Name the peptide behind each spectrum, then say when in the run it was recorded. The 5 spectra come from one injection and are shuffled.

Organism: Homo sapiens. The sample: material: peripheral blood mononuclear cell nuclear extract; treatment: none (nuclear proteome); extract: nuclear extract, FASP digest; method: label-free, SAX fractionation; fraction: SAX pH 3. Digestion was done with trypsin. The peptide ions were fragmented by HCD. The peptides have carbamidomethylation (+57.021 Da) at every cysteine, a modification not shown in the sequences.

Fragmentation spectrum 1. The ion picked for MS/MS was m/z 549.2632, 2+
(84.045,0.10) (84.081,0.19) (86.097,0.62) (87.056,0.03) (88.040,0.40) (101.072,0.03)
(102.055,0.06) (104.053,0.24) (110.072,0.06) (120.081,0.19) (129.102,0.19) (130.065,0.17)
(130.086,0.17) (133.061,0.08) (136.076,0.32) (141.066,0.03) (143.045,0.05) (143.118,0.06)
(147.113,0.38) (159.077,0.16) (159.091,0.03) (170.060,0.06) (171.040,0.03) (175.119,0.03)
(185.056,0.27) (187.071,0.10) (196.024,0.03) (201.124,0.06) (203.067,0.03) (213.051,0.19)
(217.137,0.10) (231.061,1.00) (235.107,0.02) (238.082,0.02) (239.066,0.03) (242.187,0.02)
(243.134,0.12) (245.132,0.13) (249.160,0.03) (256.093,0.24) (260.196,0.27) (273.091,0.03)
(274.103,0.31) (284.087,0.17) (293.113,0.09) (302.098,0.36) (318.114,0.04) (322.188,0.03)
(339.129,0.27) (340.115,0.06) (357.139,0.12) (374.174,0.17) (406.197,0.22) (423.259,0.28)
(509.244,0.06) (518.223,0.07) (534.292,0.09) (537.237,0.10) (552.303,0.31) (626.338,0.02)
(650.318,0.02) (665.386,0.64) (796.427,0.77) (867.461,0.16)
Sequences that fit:
* DN[Deamidated]AMLEYLK	0.99
Peak assignments: 147.113 y1, 260.196 y2, 423.259 y3, 552.303 y4, 665.386 y5, 796.427 y6, 867.461 y7, 231.061 b2, 302.098 b3, 129.102 y1-18, 130.086 y1-17, 242.187 y2-18, 534.292 y4-18, 213.051 b2-18, 284.087 b3-18, 88.040 a1, 203.067 a2, 274.103 a3, 159.077 internal N[Deamidated]A-28, 187.071 internal N[Deamidated]A, 217.137 internal ML-28, 243.134 internal LE, 245.132 internal ML, 293.113 internal EY, 318.114 internal N[Deamidated]AM, 374.174 internal MLE, 406.197 internal LEY, 537.237 internal MLEY, 84.045 imm(E-18), 84.081 imm(K-17), 86.097 imm(L/I), 102.055 imm(E), 104.053 imm(M), 136.076 imm(Y)
tR = 113.6 min

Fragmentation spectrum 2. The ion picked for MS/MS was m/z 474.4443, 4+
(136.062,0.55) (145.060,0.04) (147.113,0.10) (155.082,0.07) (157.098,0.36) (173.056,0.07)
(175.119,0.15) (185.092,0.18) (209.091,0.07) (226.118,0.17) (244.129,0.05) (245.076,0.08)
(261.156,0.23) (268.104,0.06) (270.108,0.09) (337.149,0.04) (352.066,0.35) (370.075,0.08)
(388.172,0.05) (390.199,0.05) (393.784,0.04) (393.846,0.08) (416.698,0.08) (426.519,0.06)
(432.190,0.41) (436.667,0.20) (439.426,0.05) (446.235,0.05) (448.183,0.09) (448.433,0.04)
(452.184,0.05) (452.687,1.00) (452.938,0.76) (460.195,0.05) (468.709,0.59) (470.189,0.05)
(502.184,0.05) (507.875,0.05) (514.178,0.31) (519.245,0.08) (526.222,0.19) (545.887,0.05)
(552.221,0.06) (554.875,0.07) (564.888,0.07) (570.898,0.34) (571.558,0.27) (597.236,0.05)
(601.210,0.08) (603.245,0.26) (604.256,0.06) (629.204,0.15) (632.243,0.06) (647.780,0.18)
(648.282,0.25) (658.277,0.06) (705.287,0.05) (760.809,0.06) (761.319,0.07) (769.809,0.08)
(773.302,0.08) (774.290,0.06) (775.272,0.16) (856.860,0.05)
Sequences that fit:
* SPGDEDDKDCKEEENK	0.99
Peak assignments: 147.113 y1, 261.156 y2, 390.199 y3, 519.245 y4, 648.282 y5, 468.709 y7^2+, 526.222 y8^2+, 393.846 y9^3+, 647.780 y10^2+, 432.190 y10^3+, 705.287 y11^2+, 769.809 y12^2+, 570.898 y14^3+, 603.245 y15^3+, 452.687 y15^4+, 185.092 b2, 601.210 b6, 244.129 y2-17, 460.195 y7-17^2+, 760.809 y12-18^2+, 157.098 a2, 470.189 precursor-17^4+, 270.108 internal PGD, 514.178 internal PGDED, 629.204 internal PGDEDD, 452.938 y15^4+ 13C
tR = 8.1 min

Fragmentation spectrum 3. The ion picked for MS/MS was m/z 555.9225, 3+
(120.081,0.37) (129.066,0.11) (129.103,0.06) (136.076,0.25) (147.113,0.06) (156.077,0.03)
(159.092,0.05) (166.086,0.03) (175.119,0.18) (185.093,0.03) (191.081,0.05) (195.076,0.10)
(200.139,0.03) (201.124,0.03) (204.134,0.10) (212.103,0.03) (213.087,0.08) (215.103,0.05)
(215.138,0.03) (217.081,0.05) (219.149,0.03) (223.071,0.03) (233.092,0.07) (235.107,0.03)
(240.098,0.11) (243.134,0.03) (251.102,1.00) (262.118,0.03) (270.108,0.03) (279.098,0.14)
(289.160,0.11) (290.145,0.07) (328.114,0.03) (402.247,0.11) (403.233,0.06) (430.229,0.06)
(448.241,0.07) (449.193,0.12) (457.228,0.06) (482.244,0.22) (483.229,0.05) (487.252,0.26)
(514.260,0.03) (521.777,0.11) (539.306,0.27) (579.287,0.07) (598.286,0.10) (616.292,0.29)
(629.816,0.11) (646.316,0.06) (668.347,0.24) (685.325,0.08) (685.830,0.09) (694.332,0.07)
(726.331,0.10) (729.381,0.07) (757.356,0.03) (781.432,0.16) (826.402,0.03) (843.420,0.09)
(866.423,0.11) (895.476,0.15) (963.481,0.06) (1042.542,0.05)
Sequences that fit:
* DYETDFNLEHINR	0.99
Peak assignments: 175.119 y1, 289.160 y2, 402.247 y3, 539.306 y4, 668.347 y5, 781.432 y6, 895.476 y7, 448.241 y7^2+, 1042.542 y8, 521.777 y8^2+, 579.287 y9^2+, 629.816 y10^2+, 694.332 y11^2+, 279.098 b2, 685.325 y11-18^2+, 251.102 a2, 215.138 internal LE-28, 217.081 internal TD, 243.134 internal LE, 262.118 internal FN, 120.081 imm(F), 136.076 imm(Y), 685.830 y11-18^2+ 13C
tR = 92.0 min

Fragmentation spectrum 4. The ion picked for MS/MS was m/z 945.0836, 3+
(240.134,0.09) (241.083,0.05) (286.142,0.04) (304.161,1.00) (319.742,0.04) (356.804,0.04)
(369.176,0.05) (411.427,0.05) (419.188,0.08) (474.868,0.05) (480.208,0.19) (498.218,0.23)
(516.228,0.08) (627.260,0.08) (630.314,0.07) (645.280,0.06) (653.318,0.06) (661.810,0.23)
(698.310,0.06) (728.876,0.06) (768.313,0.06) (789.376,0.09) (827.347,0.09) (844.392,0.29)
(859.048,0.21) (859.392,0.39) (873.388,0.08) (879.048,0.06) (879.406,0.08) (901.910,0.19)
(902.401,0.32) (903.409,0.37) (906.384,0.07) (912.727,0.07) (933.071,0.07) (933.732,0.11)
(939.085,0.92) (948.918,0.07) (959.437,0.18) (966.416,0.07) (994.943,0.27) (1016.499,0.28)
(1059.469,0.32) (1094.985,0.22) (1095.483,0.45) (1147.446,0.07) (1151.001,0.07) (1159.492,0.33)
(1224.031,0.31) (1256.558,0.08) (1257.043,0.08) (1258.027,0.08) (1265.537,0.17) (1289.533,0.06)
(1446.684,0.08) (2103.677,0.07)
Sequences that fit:
* EEKEEAEADDGGQGEDKINEQIDER	0.99
Peak assignments: 304.161 y2, 419.188 y3, 789.376 y6, 903.409 y7, 1016.499 y8, 630.314 y10^2+, 844.392 y15^2+, 901.910 y16^2+, 959.437 y17^2+, 994.943 y18^2+, 1059.469 y19^2+, 1094.985 y20^2+, 1159.492 y21^2+, 1224.031 y22^2+, 859.048 y23^3+, 516.228 b4, 645.280 b5, 1265.537 b23^2+, 1151.001 y21-17^2+, 241.083 b2-18, 369.176 b3-18, 498.218 b4-18, 627.260 b5-18, 698.310 b6-18, 827.347 b7-18, 1257.043 b23-17^2+, 939.085 precursor-18^3+, 1095.483 y20^2+ 13C
tR = 33.0 min

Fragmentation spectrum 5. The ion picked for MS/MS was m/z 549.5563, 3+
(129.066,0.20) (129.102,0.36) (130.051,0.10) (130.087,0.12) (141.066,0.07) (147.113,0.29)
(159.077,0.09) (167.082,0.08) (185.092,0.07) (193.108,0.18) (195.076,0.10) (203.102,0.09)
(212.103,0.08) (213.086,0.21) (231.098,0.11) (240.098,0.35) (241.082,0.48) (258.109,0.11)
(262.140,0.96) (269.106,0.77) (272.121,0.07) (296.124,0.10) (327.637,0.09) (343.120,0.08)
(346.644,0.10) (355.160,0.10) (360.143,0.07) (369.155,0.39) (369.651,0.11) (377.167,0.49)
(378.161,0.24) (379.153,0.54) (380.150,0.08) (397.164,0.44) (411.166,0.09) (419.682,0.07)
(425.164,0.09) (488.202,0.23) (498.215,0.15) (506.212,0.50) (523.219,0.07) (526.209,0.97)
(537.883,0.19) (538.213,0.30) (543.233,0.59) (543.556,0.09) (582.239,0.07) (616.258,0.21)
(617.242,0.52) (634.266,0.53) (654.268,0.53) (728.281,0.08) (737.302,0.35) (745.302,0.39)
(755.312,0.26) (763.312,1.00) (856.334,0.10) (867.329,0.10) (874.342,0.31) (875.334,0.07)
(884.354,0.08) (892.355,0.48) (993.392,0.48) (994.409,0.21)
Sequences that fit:
* HMQEQTEEQEDDK	0.90
Peak assignments: 147.113 y1, 262.140 y2, 377.167 y3, 506.212 y4, 634.266 y5, 763.312 y6, 892.355 y7, 993.392 y8, 269.106 b2, 397.164 b3, 526.209 b4, 654.268 b5, 327.637 b5^2+, 755.312 b6, 378.161 b6^2+, 884.354 b7, 129.102 y1-18, 130.087 y1-17, 360.143 y3-17, 488.202 y4-18, 616.258 y5-18, 617.242 y5-17, 745.302 y6-18, 874.342 y7-18, 875.334 y7-17, 379.153 b3-18, 737.302 b6-18, 369.155 b6-18^2+, 369.651 b6-17^2+, 867.329 b7-17, 498.215 a4, 543.556 precursor-18^3+, 203.102 internal TE-28, 213.086 internal TE-18, 231.098 internal TE, 240.098 internal QE-18, 258.109 internal QE
tR = 10.0 min